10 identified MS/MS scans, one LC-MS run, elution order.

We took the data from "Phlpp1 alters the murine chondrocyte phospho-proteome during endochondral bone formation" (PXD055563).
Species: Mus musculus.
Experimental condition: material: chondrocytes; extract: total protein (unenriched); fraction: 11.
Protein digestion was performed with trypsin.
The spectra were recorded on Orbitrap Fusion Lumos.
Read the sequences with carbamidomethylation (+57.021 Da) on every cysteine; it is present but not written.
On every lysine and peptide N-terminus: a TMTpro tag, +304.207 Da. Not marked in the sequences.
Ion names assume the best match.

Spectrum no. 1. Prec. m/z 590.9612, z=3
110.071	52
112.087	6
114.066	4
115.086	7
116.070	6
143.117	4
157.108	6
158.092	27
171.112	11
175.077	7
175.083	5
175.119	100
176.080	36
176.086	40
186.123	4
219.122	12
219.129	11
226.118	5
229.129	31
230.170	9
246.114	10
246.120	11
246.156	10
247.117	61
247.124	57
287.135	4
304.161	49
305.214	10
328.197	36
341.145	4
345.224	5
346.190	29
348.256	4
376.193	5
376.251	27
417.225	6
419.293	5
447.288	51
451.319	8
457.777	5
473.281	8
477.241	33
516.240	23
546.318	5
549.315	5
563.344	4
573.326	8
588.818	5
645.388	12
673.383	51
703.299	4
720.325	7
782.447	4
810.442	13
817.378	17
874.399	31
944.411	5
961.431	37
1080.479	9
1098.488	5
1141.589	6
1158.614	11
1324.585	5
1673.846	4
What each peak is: [(110.071, "Imm-H"), (112.087, "Imm-R-NH3"), (157.108, "y(1)-H2O"), (158.092, "y(1)-NH3"), (175.119, "y(1)"), (226.118, "int. PQ"), (305.214, "intact tag"), (341.145, "int. PQD"), (348.256, "a(1)"), (376.193, "y(4)"), (376.251, "b(1)"), (419.293, "a(2)"), (447.288, "b(2)"), (477.241, "y(5)"), (645.388, "a(4)"), (673.383, "b(4)"), (703.299, "y(7)-NH3"), (720.325, "y(7)"), (782.447, "a(5)"), (810.442, "b(5)"), (817.378, "y(8)"), (874.399, "y(9)"), (944.411, "y(10)-NH3"), (961.431, "y(10)"), (1080.479, "y(11)-H2O"), (1098.488, "y(11)"), (1324.585, "y(13)")]
Sequence: AAPEHSGPQDTSGGR (confidence 99%)
Calculated mass: 1769.8617 Da
Observed mass: 1769.862 Da

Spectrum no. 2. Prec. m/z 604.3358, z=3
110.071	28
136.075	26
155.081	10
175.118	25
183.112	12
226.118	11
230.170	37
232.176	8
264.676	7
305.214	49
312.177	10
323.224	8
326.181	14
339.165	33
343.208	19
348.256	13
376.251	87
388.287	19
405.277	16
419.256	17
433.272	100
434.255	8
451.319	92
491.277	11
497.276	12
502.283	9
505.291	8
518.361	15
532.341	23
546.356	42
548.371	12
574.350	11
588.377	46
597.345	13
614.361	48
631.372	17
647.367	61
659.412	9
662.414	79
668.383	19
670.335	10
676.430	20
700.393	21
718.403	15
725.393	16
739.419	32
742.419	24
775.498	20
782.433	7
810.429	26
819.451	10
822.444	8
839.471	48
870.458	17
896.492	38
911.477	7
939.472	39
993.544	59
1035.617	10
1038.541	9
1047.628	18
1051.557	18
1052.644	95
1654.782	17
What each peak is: [(110.071, "Imm-H"), (136.075, "Imm-Y"), (305.214, "intact tag"), (405.277, "a(1)"), (433.272, "b(1)"), (451.319, "y(1)"), (532.341, "b(2)"), (588.377, "y(2)"), (647.367, "b(3)"), (659.412, "y(3)"), (782.433, "a(4)"), (810.429, "b(4)"), (911.477, "a(5)"), (939.472, "b(5)"), (1038.541, "b(6)")]
Sequence: QVDYEVNAHK (confidence 99%)
Calculated mass: 1809.9870 Da
Observed mass: 1809.986 Da

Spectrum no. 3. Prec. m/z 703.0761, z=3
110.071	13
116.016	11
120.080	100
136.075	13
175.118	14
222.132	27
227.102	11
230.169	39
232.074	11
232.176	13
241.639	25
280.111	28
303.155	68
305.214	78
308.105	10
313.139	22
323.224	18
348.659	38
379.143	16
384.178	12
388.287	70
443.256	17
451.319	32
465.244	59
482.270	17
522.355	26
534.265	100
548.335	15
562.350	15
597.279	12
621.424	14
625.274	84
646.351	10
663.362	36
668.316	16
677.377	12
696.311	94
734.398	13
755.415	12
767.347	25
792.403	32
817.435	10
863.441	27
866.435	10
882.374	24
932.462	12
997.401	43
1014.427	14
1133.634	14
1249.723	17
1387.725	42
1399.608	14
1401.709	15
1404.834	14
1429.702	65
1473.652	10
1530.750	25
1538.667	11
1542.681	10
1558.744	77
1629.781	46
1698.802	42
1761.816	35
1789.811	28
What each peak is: [(120.080, "Imm-F"), (305.214, "intact tag"), (451.319, "y(1)"), (522.355, "y(2)"), (621.424, "y(3)"), (1387.725, "b(10)")]
Sequence: RPGQSPFSPEVVAK (confidence 90%)
Calculated mass: 2106.2083 Da
Observed mass: 2106.206 Da

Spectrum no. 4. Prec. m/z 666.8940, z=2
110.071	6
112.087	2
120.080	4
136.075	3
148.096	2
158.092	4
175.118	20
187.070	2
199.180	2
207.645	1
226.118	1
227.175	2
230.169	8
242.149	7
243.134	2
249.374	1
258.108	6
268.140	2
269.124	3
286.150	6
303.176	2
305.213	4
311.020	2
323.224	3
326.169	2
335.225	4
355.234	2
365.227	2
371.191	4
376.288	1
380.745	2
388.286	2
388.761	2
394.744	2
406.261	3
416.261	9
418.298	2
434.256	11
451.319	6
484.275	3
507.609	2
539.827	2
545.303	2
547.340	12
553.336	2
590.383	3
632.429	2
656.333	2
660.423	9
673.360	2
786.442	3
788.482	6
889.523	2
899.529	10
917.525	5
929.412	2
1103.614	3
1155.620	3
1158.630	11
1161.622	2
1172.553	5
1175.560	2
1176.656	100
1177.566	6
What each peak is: [(112.087, "Imm-R-NH3"), (158.092, "y(1)-NH3"), (175.118, "y(1)"), (286.150, "y(2)-NH3"), (303.176, "y(2)"), (305.213, "intact tag"), (355.234, "int. LIQ"), (371.191, "int. IQE"), (406.261, "a(1)"), (416.261, "y(3)"), (434.256, "b(1)"), (484.275, "int. LIQE"), (545.303, "y(4)"), (547.340, "b(2)"), (632.429, "a(3)"), (656.333, "y(5)-NH3"), (660.423, "b(3)"), (673.360, "y(5)"), (786.442, "y(6)"), (788.482, "b(4)"), (889.523, "a(5)"), (899.529, "y(7)"), (917.525, "b(5)")]
Sequence: ELIQEIQR (confidence 95%)
Calculated mass: 1331.7734 Da
Observed mass: 1331.773 Da

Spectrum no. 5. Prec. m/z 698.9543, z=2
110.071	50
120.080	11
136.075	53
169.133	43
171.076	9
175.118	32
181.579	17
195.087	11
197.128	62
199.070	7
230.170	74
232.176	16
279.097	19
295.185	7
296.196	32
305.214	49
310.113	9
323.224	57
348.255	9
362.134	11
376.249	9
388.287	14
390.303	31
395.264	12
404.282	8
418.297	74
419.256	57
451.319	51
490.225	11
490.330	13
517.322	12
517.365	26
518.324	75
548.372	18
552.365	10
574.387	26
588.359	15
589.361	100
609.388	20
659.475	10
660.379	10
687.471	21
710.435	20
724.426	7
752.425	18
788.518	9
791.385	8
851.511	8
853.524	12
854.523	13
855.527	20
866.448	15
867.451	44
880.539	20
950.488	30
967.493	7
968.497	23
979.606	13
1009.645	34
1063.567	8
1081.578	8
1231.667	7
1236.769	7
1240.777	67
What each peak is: [(305.214, "intact tag"), (390.303, "a(1)"), (418.297, "b(1)"), (451.319, "y(1)"), (517.365, "b(2)"), (552.365, "y(2)"), (574.387, "b(3)"), (609.388, "y(3)"), (659.475, "a(4)"), (687.471, "b(4)"), (710.435, "y(4)"), (788.518, "b(5)"), (880.539, "y(6)"), (979.606, "y(7)")]
Sequence: LVGLTGTK (confidence 99%)
Calculated mass: 1395.8946 Da
Observed mass: 1395.894 Da

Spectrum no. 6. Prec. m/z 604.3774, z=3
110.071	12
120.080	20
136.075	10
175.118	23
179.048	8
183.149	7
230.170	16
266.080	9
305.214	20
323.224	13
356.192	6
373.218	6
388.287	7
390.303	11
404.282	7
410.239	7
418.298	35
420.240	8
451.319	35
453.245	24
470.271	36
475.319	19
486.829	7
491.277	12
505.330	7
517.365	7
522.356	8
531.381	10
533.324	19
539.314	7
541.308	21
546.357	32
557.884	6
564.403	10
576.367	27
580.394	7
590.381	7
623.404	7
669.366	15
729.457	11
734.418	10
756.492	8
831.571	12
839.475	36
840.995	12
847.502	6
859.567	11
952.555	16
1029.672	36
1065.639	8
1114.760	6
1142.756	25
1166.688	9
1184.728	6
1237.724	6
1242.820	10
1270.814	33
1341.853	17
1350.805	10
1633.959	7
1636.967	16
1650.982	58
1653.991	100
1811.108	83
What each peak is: [(175.118, "y(1)"), (305.214, "intact tag"), (323.224, "b(3)++"), (356.192, "y(3)-NH3"), (373.218, "y(3)"), (410.239, "int. LQAP"), (420.240, "y(8)++"), (453.245, "y(4)-NH3"), (470.271, "y(4)"), (486.829, "b(6)++"), (533.324, "y(10)++"), (541.308, "y(5)"), (669.366, "y(6)"), (729.457, "b(4)-NH3"), (831.571, "a(5)"), (839.475, "y(8)"), (859.567, "b(5)"), (952.555, "y(9)"), (1029.672, "b(7)"), (1065.639, "y(10)"), (1114.760, "a(8)"), (1142.756, "b(8)"), (1166.688, "y(11)"), (1237.724, "y(12)"), (1242.820, "a(9)"), (1270.814, "b(9)"), (1341.853, "b(10)"), (1350.805, "y(13)"), (1811.108, "p")]
Sequence: RLATLLGLQAPPTR (confidence 99%)
Calculated mass: 1810.1113 Da
Observed mass: 1810.110 Da

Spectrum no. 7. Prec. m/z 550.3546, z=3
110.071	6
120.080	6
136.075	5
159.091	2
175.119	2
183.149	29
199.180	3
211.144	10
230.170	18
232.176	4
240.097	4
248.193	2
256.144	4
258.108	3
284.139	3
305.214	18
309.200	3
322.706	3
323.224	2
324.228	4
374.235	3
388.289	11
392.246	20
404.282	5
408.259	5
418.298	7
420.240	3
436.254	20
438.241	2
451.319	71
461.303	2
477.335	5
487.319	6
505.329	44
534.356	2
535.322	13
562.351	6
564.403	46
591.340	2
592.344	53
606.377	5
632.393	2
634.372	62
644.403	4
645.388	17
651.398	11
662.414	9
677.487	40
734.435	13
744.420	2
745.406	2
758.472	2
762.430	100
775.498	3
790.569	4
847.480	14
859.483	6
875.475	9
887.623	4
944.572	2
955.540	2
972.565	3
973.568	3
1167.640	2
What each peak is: [(183.149, "int. PI-CO"), (211.144, "int. PI"), (240.097, "int. EQ-H2O"), (258.108, "int. EQ"), (305.214, "intact tag"), (324.228, "int. PIL"), (392.246, "b(1)"), (451.319, "y(1)"), (477.335, "a(2)"), (487.319, "b(2)-H2O"), (505.329, "b(2)"), (564.403, "y(2)"), (606.377, "a(3)"), (634.372, "b(3)"), (677.487, "y(3)"), (734.435, "a(4)"), (744.420, "b(4)-H2O"), (745.406, "b(4)-NH3"), (762.430, "b(4)"), (790.569, "y(4)"), (859.483, "b(5)"), (887.623, "y(5)"), (944.572, "a(6)"), (955.540, "b(6)-NH3"), (972.565, "b(6)"), (973.568, "b(6) isotope")]
Sequence: SIEQPILLK (confidence 99%)
Calculated mass: 1648.0420 Da
Observed mass: 1648.042 Da

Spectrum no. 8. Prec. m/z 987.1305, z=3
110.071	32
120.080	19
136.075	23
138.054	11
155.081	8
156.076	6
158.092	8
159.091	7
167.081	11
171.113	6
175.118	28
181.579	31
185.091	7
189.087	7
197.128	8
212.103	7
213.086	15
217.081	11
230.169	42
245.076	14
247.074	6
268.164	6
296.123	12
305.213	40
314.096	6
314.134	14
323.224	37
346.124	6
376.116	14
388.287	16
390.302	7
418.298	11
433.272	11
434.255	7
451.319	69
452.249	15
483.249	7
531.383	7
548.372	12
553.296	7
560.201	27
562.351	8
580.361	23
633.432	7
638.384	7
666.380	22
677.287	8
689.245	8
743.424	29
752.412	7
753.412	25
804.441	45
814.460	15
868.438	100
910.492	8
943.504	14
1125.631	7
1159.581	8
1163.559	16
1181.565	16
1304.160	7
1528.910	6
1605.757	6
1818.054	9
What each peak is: [(136.075, "Imm-Y"), (296.123, "int. PSE-H2O"), (305.213, "intact tag"), (314.134, "int. PSE"), (346.124, "int. SEE"), (376.116, "int. EMD"), (451.319, "y(1)"), (452.249, "b(1)"), (553.296, "b(2)"), (560.201, "int. PSEMD"), (562.351, "y(2)-H2O"), (580.361, "y(2)"), (638.384, "a(3)"), (666.380, "b(3)"), (689.245, "int. PSEMDE"), (743.424, "y(3)"), (753.412, "b(4)"), (804.441, "b(5)-CH4SO"), (814.460, "y(4)"), (868.438, "b(5)"), (943.504, "y(5)"), (1159.581, "y(7)"), (1163.559, "b(8)-H2O"), (1181.565, "b(8)"), (1605.757, "b(12)-CH4SO")]
Sequence: M(ox)TLSDPSEMDELMSEEAYEK (confidence 99%)
Calculated mass: 2958.3681 Da
Observed mass: 2958.370 Da

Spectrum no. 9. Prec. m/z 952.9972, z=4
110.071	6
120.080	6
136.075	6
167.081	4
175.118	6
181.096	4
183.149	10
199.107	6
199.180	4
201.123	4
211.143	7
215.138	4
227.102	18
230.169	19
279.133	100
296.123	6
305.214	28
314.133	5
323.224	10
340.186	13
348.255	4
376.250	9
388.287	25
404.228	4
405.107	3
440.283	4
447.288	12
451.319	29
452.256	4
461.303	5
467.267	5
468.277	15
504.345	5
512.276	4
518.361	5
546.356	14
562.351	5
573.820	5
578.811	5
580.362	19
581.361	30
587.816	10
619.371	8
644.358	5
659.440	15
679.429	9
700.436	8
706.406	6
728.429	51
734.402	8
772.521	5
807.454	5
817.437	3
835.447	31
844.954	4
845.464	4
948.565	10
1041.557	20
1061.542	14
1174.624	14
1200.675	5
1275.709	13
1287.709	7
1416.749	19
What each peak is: [(120.080, "Imm-F"), (136.075, "Imm-Y"), (296.123, "int. PSE-H2O"), (305.214, "intact tag"), (314.133, "int. PSE"), (405.107, "int. DCE"), (440.283, "a(1)"), (451.319, "y(1)"), (468.277, "b(1)"), (562.351, "y(2)-H2O"), (580.362, "y(2)"), (581.361, "b(2)"), (679.429, "y(3)"), (700.436, "a(3)"), (728.429, "b(3)"), (948.565, "y(6)"), (1041.557, "b(6)"), (1275.709, "y(9)")]
Sequence: YLFPSEVELDCEDEAKPETPTAVEK (confidence 90%)
Calculated mass: 3807.9586 Da
Observed mass: 3807.960 Da

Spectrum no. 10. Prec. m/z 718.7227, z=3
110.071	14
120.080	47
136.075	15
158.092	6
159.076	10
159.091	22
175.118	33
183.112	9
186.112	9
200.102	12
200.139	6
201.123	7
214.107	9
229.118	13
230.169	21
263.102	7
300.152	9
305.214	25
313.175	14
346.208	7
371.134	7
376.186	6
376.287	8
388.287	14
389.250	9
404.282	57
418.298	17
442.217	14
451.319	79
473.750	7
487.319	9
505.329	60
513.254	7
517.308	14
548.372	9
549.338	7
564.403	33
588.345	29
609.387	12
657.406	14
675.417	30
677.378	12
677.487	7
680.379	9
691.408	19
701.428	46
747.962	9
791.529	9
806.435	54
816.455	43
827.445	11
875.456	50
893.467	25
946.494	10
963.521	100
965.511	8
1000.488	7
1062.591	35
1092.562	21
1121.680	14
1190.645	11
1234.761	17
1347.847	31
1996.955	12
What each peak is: [(120.080, "Imm-F"), (158.092, "y(1)-NH3"), (159.076, "int. SA"), (159.091, "Imm-W"), (175.118, "y(1)"), (200.102, "int. AQ"), (201.123, "int. DL-CO"), (229.118, "int. DL"), (263.102, "int. FD"), (300.152, "int. DLA"), (305.214, "intact tag"), (376.186, "int. FDL"), (376.287, "a(1)"), (389.250, "y(3)"), (404.282, "b(1)"), (473.750, "y(8)-NH3++"), (487.319, "b(2)-H2O"), (505.329, "b(2)"), (517.308, "y(4)"), (588.345, "y(5)"), (691.408, "b(3)"), (701.428, "y(6)"), (806.435, "b(4)"), (816.455, "y(7)"), (875.456, "b(5)-H2O"), (893.467, "b(5)"), (946.494, "b(6)-H2O"), (963.521, "y(8)"), (1062.591, "y(9)"), (1092.562, "b(7)"), (1190.645, "y(10)")]
Sequence: VTWDSAQVFDLAQTLR (confidence 99%)
Calculated mass: 2153.1442 Da
Observed mass: 2153.146 Da